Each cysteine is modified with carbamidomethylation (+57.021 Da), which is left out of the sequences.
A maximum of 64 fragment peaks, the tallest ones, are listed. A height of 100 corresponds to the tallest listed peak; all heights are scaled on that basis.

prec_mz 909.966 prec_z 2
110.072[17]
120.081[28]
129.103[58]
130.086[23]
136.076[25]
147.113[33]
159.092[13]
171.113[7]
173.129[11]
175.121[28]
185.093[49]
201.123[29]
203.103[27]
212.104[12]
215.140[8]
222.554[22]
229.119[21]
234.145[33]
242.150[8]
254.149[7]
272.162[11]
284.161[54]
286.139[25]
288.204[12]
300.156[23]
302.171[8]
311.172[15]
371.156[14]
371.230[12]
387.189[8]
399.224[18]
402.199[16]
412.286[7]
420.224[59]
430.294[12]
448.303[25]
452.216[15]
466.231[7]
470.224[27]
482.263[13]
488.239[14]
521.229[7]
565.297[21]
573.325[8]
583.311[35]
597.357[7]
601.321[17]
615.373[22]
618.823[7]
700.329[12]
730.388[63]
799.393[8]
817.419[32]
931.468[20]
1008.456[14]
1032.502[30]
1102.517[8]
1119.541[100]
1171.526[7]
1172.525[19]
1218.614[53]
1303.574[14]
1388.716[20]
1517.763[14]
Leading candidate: TTVEGLVSTNSPNVWSK
Confidence in the match: 99%
Calculated mass: 1817.9159 Da | Cleavages seen: 13 of 16 | From protein: Run domain Beclin-1-interacting and cysteine-rich domain-containing protein (RUBCN, Q92622) | Observed mass: 1817.917 Da | Residues the ladder does not order: P12-V14
Ions assigned:
mz,ion
129.103,y1-H2O+
130.086,y1-NH3+
147.113,y1+
159.092,W immonium
171.113,internal GL
173.129,internal TV-CO
185.093,b2-H2O+
201.123,internal TV
203.103,b2+
212.104,internal PN
229.119,internal VE
234.145,y2+
284.161,b3-H2O+
286.139,internal VEG
300.156,internal EGL
302.171,b3+
311.172,internal PNV
387.189,internal TVEG
399.224,internal VEGL
402.199,internal VSTN
420.224,y3+
466.231,y8++
470.224,b5-H2O+
488.239,b5+
573.325,a6+
583.311,b6-H2O+
601.321,b6+
730.388,y6+
817.419,y7+
931.468,y8+
1032.502,y9+
1102.517,y10-NH3+
1119.541,y10+
1218.614,y11+
1388.716,y13+
1517.763,y14+

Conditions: Sample: Homo sapiens. Recorded for this sample: material: kidney tissue; method: LC-MS/MS, Q Exactive HF. Digestion protease: trypsin. These are HCD spectra.